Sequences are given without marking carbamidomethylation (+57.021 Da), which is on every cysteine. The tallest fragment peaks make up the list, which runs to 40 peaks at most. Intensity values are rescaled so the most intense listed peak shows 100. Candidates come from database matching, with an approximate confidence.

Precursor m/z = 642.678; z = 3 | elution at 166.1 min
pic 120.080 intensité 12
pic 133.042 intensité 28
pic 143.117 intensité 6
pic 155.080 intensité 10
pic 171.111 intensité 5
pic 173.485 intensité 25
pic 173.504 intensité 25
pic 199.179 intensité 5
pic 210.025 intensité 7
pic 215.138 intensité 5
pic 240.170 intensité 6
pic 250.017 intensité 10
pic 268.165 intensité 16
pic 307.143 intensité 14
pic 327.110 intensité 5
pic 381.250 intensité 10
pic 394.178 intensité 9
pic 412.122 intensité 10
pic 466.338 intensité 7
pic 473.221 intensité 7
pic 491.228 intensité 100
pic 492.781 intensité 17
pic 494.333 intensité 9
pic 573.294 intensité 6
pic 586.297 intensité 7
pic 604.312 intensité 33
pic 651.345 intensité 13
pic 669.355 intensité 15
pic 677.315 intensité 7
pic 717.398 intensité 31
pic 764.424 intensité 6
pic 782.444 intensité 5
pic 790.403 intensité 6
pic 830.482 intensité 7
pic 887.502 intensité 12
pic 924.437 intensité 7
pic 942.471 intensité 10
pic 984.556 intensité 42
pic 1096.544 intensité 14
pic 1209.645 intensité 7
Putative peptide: LGN[Deamidated]AGIAALCPGLLLPSCK, 90%
Formula: C84H144N22O25S2 | Share of listed intensity explained: 74% | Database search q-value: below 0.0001 | Taxon: Mus musculus
Labelled peaks: y2 307.143 | y3 394.178 | y4 491.228 | y5 604.312 | y6 717.398 | y7 830.482 | y8 887.502 | y9 984.556 | y9 2+ 492.781 | b2 171.111 | b8 669.355 | b9 782.444 | b10 942.471 | b12 1096.544 | y4-H2O 473.221 | y5-H2O 586.297 | b8-H2O 651.345 | b9-H2O 764.424 | a2 143.117 | internal PG 155.080 | internal PGL 268.165 | internal PGLL 381.250 | internal PGLLL 494.333 | immonium C(cam) 133.042

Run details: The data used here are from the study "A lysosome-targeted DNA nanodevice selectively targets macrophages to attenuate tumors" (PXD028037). Derived from Mus musculus. The protease used was trypsin. The instrument in this experiment was Orbitrap Fusion Lumos; ions were fragmented by HCD.